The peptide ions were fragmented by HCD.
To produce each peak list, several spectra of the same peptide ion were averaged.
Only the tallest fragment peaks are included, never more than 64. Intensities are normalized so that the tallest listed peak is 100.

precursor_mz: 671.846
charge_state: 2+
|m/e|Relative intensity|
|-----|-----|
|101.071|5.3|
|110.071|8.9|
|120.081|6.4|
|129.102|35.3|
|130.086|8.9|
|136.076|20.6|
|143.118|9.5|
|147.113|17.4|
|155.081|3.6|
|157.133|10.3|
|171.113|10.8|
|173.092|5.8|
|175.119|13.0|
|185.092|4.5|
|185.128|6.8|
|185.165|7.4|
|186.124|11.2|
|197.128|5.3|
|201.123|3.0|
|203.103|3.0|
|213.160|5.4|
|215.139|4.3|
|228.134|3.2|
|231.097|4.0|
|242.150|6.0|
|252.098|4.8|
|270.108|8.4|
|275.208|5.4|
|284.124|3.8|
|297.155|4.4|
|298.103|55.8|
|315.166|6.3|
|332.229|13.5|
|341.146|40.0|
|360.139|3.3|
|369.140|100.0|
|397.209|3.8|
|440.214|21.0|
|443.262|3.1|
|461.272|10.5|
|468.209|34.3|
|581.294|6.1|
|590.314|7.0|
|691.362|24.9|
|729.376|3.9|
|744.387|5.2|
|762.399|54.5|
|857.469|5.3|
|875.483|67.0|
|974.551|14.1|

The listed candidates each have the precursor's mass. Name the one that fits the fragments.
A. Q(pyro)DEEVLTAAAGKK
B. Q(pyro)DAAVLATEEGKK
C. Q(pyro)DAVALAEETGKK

Q(pyro)DAAVLATEEGKK (B). The number of matched b and y ions is 3 for A, 13 for B and 9 for C.

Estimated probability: 99%
Fragment ions:
147.11  y1
275.21  y2
332.23  y3
461.27  y4
590.31  y5
691.36  y6
762.40  y7
875.48  y8
974.55  y9
298.10  b3
369.14  b4
468.21  b5
581.29  b6
129.10  y1-H2O
130.09  y1-NH3
443.26  y4-H2O
744.39  y7-H2O
857.47  y8-H2O
270.11  a3
341.15  a4
440.21  a5
143.12  int AV-CO
155.08  int AT-H2O
157.13  int LA-CO
171.11  int AV
173.09  int AT
185.13  int LA
185.17  int VL-CO
186.12  int GK
203.10  int TE-CO
213.16  int VL
231.10  int TE
242.15  int AAV
297.16  int EGK-H2O
315.17  int EGK
360.14  int TEE